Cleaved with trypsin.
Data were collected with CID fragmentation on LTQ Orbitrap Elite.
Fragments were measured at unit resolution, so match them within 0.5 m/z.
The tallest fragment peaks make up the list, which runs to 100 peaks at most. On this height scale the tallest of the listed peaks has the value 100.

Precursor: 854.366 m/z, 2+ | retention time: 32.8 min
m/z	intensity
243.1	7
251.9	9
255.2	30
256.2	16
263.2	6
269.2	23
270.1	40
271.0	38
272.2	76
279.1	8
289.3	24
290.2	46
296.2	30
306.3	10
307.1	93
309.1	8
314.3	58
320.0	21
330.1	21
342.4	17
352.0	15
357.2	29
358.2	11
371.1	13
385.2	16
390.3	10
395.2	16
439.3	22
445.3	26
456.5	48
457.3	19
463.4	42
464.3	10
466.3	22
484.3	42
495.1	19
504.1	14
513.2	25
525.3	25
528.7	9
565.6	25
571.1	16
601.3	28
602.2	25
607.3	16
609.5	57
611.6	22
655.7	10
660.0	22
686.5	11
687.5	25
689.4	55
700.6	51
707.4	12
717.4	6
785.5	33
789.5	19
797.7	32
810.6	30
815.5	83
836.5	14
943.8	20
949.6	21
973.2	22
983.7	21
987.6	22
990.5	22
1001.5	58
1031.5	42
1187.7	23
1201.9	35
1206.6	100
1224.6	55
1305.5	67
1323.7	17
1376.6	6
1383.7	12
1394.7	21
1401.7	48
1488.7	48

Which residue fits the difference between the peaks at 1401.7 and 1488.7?
The observed gap, 87.0, agrees with the residue mass of serine (S), 87.0.

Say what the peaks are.
307.1 -> y3 +SNS, 707.4 -> y7, 836.5 -> y8 +E, 1224.6 -> y12, 1394.7 -> y14 +AV, 314.3 -> b3 +AEL, 385.2 -> b4 +A, 484.3 -> b5 +V, 815.5 -> b8 +SED, 1001.5 -> b10 +GE, 1187.7 -> b12 +GE, 1401.7 -> b14 +DV, 1488.7 -> b15 +S, 289.3 -> y3-H2O, 290.2 -> y3-NH3, 1376.6 -> y14-H2O, 296.2 -> b3-H2O, 466.3 -> b5-H2O, 1383.7 -> b14-H2O, 357.2 -> a4

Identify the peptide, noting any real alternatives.
AELAVSEDGEGEDVSNS
Match probability: 99%
Not ruled out: -

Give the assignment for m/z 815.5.
m/z 815.5: b8, the first 8 residues (AELAVSED), charge 1+.

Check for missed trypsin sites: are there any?
None were missed.

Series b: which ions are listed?
b3, b4, b5, b8, b10, b12, b14 and b15.